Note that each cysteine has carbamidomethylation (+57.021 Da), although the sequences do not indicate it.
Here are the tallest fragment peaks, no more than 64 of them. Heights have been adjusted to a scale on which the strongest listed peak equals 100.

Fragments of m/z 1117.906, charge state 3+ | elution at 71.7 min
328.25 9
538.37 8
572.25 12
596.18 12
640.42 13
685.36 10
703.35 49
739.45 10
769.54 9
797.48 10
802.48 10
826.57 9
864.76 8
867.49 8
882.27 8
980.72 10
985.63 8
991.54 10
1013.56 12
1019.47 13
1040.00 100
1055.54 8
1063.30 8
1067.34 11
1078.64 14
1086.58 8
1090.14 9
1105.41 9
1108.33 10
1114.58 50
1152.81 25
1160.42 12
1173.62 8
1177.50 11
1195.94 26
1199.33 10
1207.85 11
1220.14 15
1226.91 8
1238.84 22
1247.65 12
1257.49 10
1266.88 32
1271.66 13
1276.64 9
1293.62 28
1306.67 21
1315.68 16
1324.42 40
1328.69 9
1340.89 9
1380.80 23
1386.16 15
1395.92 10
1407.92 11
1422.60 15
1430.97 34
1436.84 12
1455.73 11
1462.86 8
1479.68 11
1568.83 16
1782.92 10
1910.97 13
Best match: TPKGWTSENIPIMITIQPTEVNVVPETEDL
Match probability: 90%
Matched intensity: 25%
Cleavages seen: 7 of 29
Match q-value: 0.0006
Protein's organism: Pogona vitticeps
Precursor neutral mass: 3350.696 Da
Stretches of unproven order: T1-M13, T15-I16, P18-T19, E20-V23, P25-L30
Fragment matches: 703.35: y6; 802.48: y7; 1455.73: b13; 1568.83: b14; 1782.92: b16; 1910.97: b17; 1055.54: b19^2; 685.36: y6-H2O; 1306.67: b12-H2O; 826.57: b15-H2O^2; 1266.88: b23-H2O^2; 1086.58: a10; 1114.58: y10 or b10

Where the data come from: The material is from Pogona vitticeps. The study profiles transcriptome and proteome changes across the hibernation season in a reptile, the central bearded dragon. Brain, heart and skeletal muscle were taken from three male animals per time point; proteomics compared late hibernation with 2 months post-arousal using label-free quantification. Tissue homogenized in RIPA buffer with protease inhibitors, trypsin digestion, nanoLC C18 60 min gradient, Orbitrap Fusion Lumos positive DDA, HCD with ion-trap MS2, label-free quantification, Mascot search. Protease for the digest: trypsin. Note that the instrument was Orbitrap Fusion Lumos. Expect fragment mass errors of up to 0.5 m/z.